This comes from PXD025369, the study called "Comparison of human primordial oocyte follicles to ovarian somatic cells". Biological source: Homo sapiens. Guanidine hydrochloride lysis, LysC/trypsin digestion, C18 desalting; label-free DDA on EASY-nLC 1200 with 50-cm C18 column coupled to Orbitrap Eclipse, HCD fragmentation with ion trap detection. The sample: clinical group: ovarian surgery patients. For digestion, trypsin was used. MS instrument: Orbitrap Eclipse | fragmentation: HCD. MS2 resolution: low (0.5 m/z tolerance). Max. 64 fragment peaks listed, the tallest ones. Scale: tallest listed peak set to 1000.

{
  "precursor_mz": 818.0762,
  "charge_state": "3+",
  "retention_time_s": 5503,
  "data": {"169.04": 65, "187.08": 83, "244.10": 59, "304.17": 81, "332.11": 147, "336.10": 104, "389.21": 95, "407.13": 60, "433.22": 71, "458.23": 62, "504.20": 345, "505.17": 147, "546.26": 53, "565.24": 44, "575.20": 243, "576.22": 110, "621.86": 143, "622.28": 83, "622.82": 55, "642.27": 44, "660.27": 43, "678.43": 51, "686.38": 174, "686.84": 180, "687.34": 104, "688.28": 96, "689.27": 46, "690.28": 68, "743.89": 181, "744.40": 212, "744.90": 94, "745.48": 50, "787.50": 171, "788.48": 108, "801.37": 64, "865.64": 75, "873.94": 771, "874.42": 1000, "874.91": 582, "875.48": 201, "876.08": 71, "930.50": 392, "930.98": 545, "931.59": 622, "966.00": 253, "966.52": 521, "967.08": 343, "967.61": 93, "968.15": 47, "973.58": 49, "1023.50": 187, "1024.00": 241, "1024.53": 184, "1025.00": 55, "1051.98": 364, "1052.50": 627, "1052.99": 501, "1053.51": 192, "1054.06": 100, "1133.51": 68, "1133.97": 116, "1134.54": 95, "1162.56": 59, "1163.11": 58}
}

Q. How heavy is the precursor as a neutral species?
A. 2451.207 Da. Working: subtract the proton mass 1.00728 from the m/z, then multiply by 3.

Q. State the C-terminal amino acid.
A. Arginine, written R.

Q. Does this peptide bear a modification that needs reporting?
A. No modifications to list.

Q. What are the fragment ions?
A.
433.22	y4
546.26	y5 +L
787.50	y7 +QL
973.58	y9 +AD
621.86	y11++ +LR
686.84	y12++ +E
458.23	y12+++
743.89	y13++ +D
874.42	y15++ +LF
930.98	y16++ +L
966.00	y17++ +A
1024.00	y18++ +D
1052.50	y19++ +G
1133.97	y20++ +Y
187.08	b2 +EG
407.13	b4 +YG
966.52	b9
169.04	b2-H2O
332.11	b3-H2O
389.21	b4-H2O
504.20	b5-H2O
575.20	b6-H2O
801.37	b8-H2O
505.17	b5-H2O iso1
576.22	b6-H2O iso1
788.48	y7 iso1

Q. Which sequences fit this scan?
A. {"EGYGDALLFDELRADQLLSNGR": "99%"}

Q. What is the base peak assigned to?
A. The peak at m/z 874.42 comes from y15++, that is, the last 15 residues (LFDELRADQLLSNGR), charge 2+.

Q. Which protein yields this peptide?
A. Inactive protein-arginine deiminase type-6 (PADI6, Q6TGC4), residues 520 to 541.

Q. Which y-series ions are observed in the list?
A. y4, y5, y7, y9, y11, y12, y13, y15, y16, y17, y18, y19 and y20.

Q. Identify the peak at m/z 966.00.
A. m/z: 966.00 | Ion: y17++ | Description: the last 17 residues (ALLFDELRADQLLSNGR), charge 2+